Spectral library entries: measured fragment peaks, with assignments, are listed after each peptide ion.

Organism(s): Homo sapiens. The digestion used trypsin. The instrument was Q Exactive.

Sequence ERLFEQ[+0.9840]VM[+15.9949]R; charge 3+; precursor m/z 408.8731
m/z: 130.050 Int.: 27,
m/z: 130.087 Int.: 6,
m/z: 136.076 Int.: 7,
m/z: 143.118 Int.: 7,
m/z: 147.113 Int.: 6,
m/z: 158.093 Int.: 12 y1-NH3,
m/z: 175.119 Int.: 73 y1,
m/z: 177.119 Int.: 6,
m/z: 183.113 Int.: 18,
m/z: 195.076 Int.: 6,
m/z: 211.116 Int.: 13 y3++,
m/z: 234.632 Int.: 27,
m/z: 241.082 Int.: 19,
m/z: 241.130 Int.: 18,
m/z: 258.156 Int.: 79 a2,
m/z: 259.658 Int.: 20,
m/z: 268.140 Int.: 72 b2-H2O,
m/z: 269.124 Int.: 43 b2-NH3,
m/z: 286.151 Int.: 78 b2,
m/z: 290.148 Int.: 12,
m/z: 322.154 Int.: 69 y2,
m/z: 340.197 Int.: 5,
m/z: 353.230 Int.: 36,
m/z: 357.224 Int.: 85 y3-CH4SO,
m/z: 371.240 Int.: 28 a3,
m/z: 381.224 Int.: 71 b3-H2O,
m/z: 399.235 Int.: 64 b3,
m/z: 401.712 Int.: 5,
m/z: 421.223 Int.: 73 y3,
m/z: 421.255 Int.: 2,
m/z: 468.257 Int.: 39,
m/z: 486.267 Int.: 100 y4-CH4SO,
m/z: 500.298 Int.: 34,
m/z: 518.309 Int.: 46 a4,
m/z: 528.293 Int.: 65 b4-H2O,
m/z: 532.255 Int.: 18 y4-H2O,
m/z: 546.303 Int.: 84 b4,
m/z: 550.265 Int.: 59 y4,
m/z: 579.289 Int.: 52,
m/z: 597.299 Int.: 37,
m/z: 615.310 Int.: 31 y5-CH4SO,
m/z: 629.342 Int.: 10,
m/z: 643.287 Int.: 21,
m/z: 647.351 Int.: 26 a5,
m/z: 657.335 Int.: 21 b5-H2O,
m/z: 661.297 Int.: 16 y5-H2O,
m/z: 675.346 Int.: 58 b5,
m/z: 679.307 Int.: 13 y5,
m/z: 715.373 Int.: 4,
m/z: 758.384 Int.: 6,
m/z: 768.367 Int.: 5,
m/z: 776.394 Int.: 20 a6,
m/z: 786.376 Int.: 9 b6-H2O,
m/z: 804.389 Int.: 35 b6,
m/z: 1035.985 Int.: 2,
m/z: 1092.522 Int.: 1
ID confidence: 99%